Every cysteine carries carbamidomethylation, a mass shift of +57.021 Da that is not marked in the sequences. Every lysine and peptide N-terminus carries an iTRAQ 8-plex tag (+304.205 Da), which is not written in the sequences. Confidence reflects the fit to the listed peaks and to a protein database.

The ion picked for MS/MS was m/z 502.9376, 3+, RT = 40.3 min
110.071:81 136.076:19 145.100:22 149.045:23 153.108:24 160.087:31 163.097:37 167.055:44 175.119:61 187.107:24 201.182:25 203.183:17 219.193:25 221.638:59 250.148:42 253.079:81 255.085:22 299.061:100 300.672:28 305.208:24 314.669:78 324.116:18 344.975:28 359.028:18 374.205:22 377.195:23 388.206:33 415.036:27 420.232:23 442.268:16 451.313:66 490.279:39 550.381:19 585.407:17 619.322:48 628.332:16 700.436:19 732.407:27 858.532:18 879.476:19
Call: HGEFLEIAMR (99%)
PTMs: only the fixed ones | Chemical formula: C60[13C]7H107N18[15N]O18S | Error: -3.8 ppm | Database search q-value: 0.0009 | Protein: Cytochrome P450 (C7M84_004798, A0A3R7MAK3) | Location: 583-592 | Species: Penaeus vannamei | Stretches of unproven order: A8-M9
Assigned peaks: immonium H at 110.07; y1+ at 175.12; b1++ at 221.64; b2++ at 250.15; b3++ at 314.67; y3+ at 377.20; b4++ at 388.21; b1+ at 442.27; y4+ at 490.28; y5+ at 619.32; b3+ at 628.33; y6+ at 732.41; y7+ at 879.48

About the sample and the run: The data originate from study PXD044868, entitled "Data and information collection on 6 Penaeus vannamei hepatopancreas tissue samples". Sample origin: Penaeus vannamei. The digesting enzyme was trypsin. For these measurements the instrument was Q Exactive HF.